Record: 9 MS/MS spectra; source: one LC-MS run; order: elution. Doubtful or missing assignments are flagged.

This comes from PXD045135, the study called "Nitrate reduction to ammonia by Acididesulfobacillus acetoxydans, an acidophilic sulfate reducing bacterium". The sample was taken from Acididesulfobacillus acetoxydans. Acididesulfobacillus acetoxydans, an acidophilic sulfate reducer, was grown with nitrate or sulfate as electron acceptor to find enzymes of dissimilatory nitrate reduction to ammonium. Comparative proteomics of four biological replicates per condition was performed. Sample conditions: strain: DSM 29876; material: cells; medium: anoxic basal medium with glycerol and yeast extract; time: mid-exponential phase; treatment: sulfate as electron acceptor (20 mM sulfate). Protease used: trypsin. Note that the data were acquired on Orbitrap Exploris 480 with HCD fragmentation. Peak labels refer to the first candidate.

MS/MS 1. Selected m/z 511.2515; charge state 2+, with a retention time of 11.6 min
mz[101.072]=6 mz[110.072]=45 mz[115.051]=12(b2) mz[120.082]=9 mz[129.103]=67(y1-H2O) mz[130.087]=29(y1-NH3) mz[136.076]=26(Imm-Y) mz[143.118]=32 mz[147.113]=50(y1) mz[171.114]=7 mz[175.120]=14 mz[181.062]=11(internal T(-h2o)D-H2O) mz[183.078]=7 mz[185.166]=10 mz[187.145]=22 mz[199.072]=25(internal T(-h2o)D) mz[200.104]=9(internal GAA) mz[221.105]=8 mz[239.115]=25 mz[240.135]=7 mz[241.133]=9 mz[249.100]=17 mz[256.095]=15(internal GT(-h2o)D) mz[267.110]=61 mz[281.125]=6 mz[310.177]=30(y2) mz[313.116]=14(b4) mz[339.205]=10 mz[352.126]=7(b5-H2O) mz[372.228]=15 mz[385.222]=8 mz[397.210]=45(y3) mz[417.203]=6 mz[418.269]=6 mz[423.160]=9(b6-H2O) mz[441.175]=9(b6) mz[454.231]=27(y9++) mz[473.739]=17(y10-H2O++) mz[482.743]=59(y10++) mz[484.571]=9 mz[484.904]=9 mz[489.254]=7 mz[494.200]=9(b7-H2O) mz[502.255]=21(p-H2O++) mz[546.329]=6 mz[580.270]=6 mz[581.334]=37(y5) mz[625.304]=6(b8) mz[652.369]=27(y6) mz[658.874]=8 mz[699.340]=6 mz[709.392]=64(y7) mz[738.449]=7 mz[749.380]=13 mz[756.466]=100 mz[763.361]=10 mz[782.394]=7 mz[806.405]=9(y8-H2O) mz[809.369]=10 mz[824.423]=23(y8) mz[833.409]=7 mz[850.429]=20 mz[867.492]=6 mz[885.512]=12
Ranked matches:
* GGT(-h2o)DGAALSYK [80%]
* GGTD(-h2o)GAALSYK [10%]
The site of the modification is ambiguous.

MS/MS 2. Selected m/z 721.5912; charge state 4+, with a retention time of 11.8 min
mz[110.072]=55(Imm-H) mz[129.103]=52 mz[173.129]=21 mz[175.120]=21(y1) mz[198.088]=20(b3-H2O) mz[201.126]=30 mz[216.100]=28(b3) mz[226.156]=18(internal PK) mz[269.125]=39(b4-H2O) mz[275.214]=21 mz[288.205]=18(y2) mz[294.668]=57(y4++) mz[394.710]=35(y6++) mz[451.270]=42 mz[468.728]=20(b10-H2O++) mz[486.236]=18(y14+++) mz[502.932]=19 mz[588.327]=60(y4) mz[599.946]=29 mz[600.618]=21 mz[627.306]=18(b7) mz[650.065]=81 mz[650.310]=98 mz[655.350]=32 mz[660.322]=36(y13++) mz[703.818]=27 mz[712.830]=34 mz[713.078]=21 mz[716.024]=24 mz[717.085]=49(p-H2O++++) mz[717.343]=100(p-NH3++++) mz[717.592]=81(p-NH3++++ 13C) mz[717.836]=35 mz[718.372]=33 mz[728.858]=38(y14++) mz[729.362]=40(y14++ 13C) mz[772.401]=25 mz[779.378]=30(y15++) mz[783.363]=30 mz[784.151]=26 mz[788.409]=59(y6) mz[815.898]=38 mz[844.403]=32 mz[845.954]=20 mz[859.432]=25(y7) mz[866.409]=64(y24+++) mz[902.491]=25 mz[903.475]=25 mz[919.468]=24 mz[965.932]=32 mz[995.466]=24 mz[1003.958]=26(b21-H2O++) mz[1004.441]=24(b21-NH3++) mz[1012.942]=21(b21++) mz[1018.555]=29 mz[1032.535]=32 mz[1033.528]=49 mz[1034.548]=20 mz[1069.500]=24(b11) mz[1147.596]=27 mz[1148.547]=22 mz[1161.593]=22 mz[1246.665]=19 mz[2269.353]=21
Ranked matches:
* AGSAPKDQAQDQETHGGATSSAAEH(ox)FLR [35%]

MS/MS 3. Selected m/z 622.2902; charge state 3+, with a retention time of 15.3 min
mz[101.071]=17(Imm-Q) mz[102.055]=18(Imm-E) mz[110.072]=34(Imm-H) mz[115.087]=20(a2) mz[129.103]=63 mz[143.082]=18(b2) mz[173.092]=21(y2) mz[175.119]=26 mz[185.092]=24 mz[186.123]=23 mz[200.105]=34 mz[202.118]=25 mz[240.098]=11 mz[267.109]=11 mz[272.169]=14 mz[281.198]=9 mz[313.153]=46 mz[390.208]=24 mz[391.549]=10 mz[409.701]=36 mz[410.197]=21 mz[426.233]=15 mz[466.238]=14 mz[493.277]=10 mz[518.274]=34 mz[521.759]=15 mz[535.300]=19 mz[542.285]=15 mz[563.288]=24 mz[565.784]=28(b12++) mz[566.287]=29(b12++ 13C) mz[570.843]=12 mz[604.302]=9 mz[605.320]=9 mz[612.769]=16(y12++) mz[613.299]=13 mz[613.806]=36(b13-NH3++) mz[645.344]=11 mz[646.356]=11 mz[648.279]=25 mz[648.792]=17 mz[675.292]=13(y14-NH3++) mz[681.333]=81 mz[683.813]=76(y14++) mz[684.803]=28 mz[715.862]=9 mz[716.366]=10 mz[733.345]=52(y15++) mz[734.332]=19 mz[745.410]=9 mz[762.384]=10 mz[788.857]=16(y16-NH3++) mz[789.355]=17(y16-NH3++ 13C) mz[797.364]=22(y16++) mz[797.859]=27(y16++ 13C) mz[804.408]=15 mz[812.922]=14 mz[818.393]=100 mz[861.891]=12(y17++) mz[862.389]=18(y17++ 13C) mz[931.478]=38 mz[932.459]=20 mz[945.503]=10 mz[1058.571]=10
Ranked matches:
* AAEQVAAAPSHPLPAENPG plus a calcium ion in place of two protons (+37.947 Da), site not determined [40%]

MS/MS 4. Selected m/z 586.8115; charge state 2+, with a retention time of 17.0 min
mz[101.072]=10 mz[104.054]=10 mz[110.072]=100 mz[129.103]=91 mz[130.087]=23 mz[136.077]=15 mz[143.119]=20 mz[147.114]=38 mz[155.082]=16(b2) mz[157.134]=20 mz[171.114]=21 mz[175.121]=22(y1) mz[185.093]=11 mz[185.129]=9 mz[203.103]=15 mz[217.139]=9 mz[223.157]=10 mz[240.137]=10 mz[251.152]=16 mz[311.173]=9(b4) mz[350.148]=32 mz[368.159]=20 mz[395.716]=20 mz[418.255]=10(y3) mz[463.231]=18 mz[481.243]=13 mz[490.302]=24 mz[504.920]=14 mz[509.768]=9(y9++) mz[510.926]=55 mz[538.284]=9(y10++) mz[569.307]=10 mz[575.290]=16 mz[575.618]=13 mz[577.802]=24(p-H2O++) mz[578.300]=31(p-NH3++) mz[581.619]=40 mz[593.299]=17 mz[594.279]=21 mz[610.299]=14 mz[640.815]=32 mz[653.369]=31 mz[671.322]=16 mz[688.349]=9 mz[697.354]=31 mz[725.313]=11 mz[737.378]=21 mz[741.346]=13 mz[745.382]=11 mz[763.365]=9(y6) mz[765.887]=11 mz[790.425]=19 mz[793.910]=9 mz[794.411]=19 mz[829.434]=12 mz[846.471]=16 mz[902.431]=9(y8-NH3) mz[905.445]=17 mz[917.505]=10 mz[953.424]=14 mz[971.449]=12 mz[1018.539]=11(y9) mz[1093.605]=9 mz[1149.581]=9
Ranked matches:
* PGVGVTEDSRR [65%]

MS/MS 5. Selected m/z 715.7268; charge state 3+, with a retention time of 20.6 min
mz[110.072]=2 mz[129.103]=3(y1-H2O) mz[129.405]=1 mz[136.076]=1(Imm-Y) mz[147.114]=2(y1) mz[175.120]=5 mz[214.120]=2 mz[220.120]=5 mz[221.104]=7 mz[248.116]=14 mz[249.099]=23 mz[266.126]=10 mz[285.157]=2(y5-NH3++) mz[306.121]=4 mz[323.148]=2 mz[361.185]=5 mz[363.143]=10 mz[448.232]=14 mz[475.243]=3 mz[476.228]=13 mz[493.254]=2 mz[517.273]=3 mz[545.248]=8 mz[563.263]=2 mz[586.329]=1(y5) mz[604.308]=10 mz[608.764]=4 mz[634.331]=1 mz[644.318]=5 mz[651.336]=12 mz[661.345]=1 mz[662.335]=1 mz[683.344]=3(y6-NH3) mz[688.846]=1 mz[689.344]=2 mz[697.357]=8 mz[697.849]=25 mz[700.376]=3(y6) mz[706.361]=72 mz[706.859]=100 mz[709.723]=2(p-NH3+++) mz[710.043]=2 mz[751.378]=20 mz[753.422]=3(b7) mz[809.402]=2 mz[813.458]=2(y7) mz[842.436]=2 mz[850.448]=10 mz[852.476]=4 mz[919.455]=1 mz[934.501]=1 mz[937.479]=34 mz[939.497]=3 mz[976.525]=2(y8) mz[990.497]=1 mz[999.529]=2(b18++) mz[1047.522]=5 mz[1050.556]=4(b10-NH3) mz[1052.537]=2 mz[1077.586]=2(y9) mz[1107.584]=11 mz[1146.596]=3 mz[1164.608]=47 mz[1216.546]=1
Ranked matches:
* TREPVLGVSQTYLNPRGEK via the M+1 peak [90%]

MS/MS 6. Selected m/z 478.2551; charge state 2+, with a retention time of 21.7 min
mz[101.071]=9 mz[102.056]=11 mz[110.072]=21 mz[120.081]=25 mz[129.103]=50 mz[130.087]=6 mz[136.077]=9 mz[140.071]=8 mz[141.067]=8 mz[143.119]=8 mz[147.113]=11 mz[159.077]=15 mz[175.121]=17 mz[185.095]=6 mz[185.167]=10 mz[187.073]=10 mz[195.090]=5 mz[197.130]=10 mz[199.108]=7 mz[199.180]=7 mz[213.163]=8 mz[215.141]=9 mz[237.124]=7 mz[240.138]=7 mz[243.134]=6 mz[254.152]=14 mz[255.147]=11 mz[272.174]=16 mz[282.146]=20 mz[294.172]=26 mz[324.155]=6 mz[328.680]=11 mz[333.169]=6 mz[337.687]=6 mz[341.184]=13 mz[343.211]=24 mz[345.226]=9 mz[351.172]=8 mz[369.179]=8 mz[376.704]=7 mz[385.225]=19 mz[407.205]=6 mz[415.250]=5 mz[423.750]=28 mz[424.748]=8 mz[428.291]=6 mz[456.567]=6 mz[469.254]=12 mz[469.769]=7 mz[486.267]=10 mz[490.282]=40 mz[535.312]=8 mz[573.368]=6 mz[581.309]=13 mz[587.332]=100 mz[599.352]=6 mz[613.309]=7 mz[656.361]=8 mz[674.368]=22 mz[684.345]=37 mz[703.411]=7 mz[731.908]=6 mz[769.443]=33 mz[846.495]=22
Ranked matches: unknown

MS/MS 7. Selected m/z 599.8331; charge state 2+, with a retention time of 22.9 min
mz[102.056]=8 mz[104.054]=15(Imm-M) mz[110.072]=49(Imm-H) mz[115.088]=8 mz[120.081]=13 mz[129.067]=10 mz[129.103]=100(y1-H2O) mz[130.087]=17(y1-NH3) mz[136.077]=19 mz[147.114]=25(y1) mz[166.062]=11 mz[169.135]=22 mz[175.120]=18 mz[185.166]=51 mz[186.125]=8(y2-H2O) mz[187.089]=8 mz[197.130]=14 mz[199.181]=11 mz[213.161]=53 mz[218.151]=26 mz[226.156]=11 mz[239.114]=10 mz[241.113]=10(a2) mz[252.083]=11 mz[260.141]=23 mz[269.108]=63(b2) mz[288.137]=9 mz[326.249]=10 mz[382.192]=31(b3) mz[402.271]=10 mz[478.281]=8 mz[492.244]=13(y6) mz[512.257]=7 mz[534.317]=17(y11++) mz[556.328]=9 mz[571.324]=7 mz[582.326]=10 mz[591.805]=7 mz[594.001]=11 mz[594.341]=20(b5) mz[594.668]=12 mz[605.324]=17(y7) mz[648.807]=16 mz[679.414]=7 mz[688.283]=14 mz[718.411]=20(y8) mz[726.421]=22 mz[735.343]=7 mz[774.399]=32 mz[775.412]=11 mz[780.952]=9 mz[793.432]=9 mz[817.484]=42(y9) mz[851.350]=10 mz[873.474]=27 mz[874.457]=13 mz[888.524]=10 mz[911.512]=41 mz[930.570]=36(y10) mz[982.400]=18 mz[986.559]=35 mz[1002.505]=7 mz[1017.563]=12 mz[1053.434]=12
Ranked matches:
* MHLVLLSGGSGK [90%]

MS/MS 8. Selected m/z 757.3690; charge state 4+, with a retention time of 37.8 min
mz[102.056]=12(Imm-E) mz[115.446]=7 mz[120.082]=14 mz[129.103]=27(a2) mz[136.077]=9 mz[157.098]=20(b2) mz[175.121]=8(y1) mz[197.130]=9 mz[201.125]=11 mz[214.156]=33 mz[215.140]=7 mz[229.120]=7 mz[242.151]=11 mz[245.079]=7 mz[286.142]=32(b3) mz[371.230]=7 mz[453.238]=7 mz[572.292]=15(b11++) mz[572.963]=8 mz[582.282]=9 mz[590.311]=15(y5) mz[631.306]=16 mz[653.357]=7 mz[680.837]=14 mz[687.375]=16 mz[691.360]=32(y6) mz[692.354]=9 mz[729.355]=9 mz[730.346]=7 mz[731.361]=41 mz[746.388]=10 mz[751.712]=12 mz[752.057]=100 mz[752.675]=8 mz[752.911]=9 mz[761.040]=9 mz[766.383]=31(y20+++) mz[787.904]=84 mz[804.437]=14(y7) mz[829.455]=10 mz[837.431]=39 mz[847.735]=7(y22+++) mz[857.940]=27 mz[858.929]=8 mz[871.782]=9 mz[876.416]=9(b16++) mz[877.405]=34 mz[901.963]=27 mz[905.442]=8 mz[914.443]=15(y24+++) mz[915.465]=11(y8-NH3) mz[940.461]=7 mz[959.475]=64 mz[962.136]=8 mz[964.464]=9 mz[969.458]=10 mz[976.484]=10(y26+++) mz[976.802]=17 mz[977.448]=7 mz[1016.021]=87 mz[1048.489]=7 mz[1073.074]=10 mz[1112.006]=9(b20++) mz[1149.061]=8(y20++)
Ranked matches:
* VGEISEDPSTKDLTLQVEDQLTGNIMR with a calcium ion in place of two protons (+37.947 Da); the site is not settled [40%]

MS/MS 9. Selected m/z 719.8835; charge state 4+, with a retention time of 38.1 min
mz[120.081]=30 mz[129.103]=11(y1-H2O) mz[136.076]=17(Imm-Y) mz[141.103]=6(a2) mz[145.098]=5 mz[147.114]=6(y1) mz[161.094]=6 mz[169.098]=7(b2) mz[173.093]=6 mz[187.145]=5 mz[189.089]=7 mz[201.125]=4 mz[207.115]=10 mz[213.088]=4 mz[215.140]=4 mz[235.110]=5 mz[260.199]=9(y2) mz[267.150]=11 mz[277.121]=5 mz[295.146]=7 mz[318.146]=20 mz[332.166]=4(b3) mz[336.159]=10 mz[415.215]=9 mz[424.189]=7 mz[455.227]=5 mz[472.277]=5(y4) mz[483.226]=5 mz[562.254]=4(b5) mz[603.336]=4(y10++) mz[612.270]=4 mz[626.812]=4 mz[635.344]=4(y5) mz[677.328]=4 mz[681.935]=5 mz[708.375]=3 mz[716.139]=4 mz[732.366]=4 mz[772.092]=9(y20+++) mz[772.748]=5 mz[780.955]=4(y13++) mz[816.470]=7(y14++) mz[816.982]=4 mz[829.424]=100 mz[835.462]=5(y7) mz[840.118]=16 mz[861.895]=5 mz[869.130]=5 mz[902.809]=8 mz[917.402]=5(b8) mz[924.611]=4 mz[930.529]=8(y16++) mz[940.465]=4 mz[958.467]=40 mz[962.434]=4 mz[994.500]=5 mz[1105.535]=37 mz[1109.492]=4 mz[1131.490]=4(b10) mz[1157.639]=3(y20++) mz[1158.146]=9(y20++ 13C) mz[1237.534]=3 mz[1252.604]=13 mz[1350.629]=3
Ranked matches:
* APYTEPEEVDIANKIKELSLYPDLK via the M+1 peak [99%]